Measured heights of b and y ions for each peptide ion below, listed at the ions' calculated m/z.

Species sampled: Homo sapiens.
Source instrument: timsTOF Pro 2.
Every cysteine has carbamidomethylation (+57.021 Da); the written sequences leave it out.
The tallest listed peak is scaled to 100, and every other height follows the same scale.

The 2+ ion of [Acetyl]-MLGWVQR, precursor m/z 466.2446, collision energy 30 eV
287.142 73 b2
303.178 33 y2
344.164 73 b3
402.246 50 y3
588.325 51 y4
645.347 100 y5
758.431 54 y6

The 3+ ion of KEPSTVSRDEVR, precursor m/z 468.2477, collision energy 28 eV
481.257 78 y8++
524.773 97 y9++
543.277 70 b5
573.299 100 y10++
637.820 45 y11++

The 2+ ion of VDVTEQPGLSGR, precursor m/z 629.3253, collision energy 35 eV
319.172 48 y3
489.278 40 y5
586.331 72 y6
672.320 34 b6
714.389 100 y7
843.432 46 y8
944.480 44 y9

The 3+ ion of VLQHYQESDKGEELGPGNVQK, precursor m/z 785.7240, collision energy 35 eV
213.160 39 b2
478.277 38 b4
488.283 41 y4
614.801 49 b10++
628.336 58 y12++
642.357 42 y6
643.312 100 b11++
685.849 68 y13++
699.378 22 y7
729.365 82 y14++
772.355 42 b13++
812.462 32 y8
828.897 21 b14++
857.408 47 b15++
857.916 69 y16++
898.442 36 b7
939.447 36 y17++
941.505 32 y9
985.474 26 b8
1007.977 28 y18++
1041.000 12 b19++
1070.548 45 y10
1072.006 49 y19++
1100.501 52 b9
1127.569 29 y11
1128.548 17 y20++
1228.596 43 b10

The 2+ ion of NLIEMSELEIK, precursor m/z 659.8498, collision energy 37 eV
228.134 74 b2
260.197 51 y2
341.218 61 b3
389.239 41 y3
470.261 33 b4
502.324 28 y4
601.301 30 b5
631.366 34 y5
718.398 37 y6
817.376 50 b7
849.439 26 y7
978.481 100 y8
1091.565 6 y9

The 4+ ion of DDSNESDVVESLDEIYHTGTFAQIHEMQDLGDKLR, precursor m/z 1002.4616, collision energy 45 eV
561.179 45 b5
862.306 44 b8
961.375 37 b9
979.991 83 y17++
1075.556 22 y9
1180.576 86 y20++
1277.049 7 b23++
1301.640 100 y22++

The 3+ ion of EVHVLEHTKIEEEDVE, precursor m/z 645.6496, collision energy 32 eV
247.129 25 y2
362.156 35 y3
366.177 34 b3
465.246 17 b4
537.291 37 b9++
578.330 21 b5
658.354 33 b11++
707.372 31 b6
722.875 28 b12++
787.396 52 b13++
844.431 38 b7
844.910 79 b14++
894.444 100 b15++
945.479 37 b8
1073.574 6 b9
1186.658 22 b10
1315.700 27 b11

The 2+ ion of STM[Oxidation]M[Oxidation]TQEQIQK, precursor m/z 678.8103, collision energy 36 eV
516.314 78 y4
645.357 91 y5
773.415 61 y6
874.463 89 y7
969.365 86 b8
1021.498 100 y8
1082.449 59 b9
1210.508 64 b10

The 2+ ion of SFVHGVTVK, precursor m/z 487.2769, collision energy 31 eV
446.297 10 y4
471.235 17 b4
503.319 63 y5
528.257 23 b5
627.325 24 b6
640.378 69 y6
728.373 35 b7
739.446 100 y7
886.515 5 y8

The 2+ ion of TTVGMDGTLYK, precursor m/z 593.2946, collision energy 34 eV
310.176 41 y2
423.260 54 y3
581.329 30 y5
696.356 30 y6
827.397 39 y7
876.413 25 b9
884.418 100 y8
983.487 93 y9
1084.534 50 y10

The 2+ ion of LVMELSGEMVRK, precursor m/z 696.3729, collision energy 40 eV
303.214 60 y2
344.200 45 b3
402.282 59 y3
473.243 65 b4
533.323 36 y4
586.327 100 b5
662.365 36 y5
673.359 47 b6
719.387 71 y6
806.419 77 y7
919.503 52 y8
1048.546 52 y9
1179.586 64 y10
1278.654 31 y11

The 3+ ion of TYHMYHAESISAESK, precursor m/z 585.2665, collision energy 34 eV
234.145 45 y2
363.187 54 y3
402.177 50 b3
417.174 100 b6++
461.230 59 y9++
521.257 42 y5
529.759 6 y10++
533.218 69 b4
560.729 47 b9++
634.341 60 y6
676.811 52 y12++
696.281 27 b5
721.373 44 y7
745.341 42 y13++
850.415 45 y8
921.452 55 y9
1033.420 12 b8
1120.452 42 b9
1221.575 22 y11

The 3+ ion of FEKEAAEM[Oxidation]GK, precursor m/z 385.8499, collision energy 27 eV
267.632 79 b4++
351.170 7 y3
440.216 72 y8++
480.212 100 y4
534.256 8 b4
551.249 50 y5
605.293 42 b5
622.286 82 y6
676.330 48 b6
751.329 86 y7
879.424 50 y8